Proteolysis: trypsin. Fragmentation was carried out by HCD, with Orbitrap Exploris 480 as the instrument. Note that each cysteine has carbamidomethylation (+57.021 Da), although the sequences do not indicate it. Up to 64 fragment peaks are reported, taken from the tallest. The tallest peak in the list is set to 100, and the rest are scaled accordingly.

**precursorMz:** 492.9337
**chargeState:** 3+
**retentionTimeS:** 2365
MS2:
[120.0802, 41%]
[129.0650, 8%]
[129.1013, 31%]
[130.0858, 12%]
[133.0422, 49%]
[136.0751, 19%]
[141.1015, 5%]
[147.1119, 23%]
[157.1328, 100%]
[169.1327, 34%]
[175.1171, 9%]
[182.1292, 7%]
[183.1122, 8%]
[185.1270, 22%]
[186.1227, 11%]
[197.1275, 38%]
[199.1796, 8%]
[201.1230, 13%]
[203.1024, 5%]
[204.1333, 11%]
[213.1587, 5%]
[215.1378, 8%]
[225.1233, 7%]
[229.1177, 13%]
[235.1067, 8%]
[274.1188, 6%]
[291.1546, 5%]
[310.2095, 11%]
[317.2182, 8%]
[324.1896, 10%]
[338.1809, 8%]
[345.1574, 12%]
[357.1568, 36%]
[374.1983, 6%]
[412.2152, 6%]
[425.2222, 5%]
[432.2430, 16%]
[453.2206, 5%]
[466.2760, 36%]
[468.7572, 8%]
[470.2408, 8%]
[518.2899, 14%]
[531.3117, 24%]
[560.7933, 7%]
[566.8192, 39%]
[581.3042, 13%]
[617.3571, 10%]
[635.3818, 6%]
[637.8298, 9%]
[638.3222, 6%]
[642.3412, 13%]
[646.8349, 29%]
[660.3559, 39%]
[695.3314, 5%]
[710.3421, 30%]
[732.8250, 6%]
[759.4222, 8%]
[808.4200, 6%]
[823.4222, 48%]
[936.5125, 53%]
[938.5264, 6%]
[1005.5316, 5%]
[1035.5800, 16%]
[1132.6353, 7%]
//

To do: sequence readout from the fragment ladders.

The precursor m/z of 492.9337 at charge 3+ translates to a neutral mass of 1475.779 Da.

y series, C-terminal residue first, counted from water plus a proton (19.018):
y1 147.1119: +128.0941 = K
y3 466.2760: +319.1641 = possibly R + Y (order not shown)
y4 581.3042: +115.0282 = D
y5 710.3421: +129.0379 = E
y6 823.4222: +113.0801 = L/I
y7 936.5125: +113.0903 = L/I
y8 1035.5800: +99.0675 = V
y9 1132.6353: +97.0553 = P
MH+ minus the last y ion: 344.15 = a stretch that the mass alone does not identify

For the b series, read from the N-terminus and start from a proton (1.007):
b2 185.1270: +184.1197 = possibly A + L/I (order not shown)
b3 345.1574: +160.0304 = C(+57.02)

Sequence with mass gaps: <184.1197>CPVLLED<319.1641>K. L stands for leucine or isoleucine, which have the same mass.

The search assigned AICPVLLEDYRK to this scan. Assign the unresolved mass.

- AI: calculated 184.121, observed 184.1197
- YR: calculated 319.164, observed 319.1641
Total: 1475.781 Da calculated, 1475.779 Da from the precursor.

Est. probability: 99%
Fragment annotation: y1 = 147.11, y3 = 466.28, y4 = 581.30, y4(2+) = 291.15, y5 = 710.34, y6 = 823.42, y6(2+) = 412.22, y7 = 936.51, y7(2+) = 468.76, y8 = 1035.58, y8(2+) = 518.29, y9 = 1132.64, y9(2+) = 566.82, y10(2+) = 646.83, b2 = 185.13, b3 = 345.16, y1-H2O = 129.10, y1-NH3 = 130.09, y10-H2O(2+) = 637.83, y10-NH3(2+) = 638.32, a2 = 157.13, internal PV-CO = 169.13, internal PV = 197.13, internal VL = 213.16, internal IC = 274.12, internal PVL = 310.21, internal CPV = 357.16, internal ICPV = 470.24, imm C(cam) = 133.04, imm Y = 136.08